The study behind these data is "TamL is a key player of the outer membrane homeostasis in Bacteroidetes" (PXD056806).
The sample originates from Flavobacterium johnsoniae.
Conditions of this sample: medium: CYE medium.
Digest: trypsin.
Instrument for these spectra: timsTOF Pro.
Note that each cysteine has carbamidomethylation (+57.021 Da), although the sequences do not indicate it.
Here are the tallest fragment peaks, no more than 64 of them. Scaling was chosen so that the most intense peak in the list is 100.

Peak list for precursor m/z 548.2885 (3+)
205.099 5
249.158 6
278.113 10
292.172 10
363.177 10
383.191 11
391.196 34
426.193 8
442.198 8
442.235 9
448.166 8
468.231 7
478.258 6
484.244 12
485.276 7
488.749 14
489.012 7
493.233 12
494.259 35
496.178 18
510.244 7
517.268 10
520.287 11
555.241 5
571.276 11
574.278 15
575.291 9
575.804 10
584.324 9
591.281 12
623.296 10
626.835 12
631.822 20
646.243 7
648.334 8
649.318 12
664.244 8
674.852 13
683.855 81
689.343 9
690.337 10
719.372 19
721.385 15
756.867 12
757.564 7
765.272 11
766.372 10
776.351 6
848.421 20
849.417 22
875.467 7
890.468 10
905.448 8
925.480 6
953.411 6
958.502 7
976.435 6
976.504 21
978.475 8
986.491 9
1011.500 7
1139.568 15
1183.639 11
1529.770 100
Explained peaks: 494.26 = y4 | 719.37 = y6 | 848.42 = y7 | 976.50 = y8 | 488.75 = y8 2+ | 1139.57 = y9 | 626.84 = y10 2+ | 683.86 = y11 2+ | 1529.77 = y12 | 391.20 = b3 | 575.29 = b9 2+ | 958.50 = y8-H2O | 674.85 = y11-H2O 2+ | 756.87 = y12-NH3 2+ | 249.16 = a2 | 278.11 = int YN
Putative peptide: IYNIYKEPQEAFK, probability 0.99
Mods: none | Chemical formula: C78H115N17O22 | Bond coverage: 8 of 12 | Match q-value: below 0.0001 | Protein match: Helix-turn-helix domain-containing protein (SAMN05444388_101657, A0A1M5H1C5) | Position in protein: 331-343 | Precursor neutral mass: 1641.844 Da | Order not fixed by the main ion series: P8-Q9, E10-K13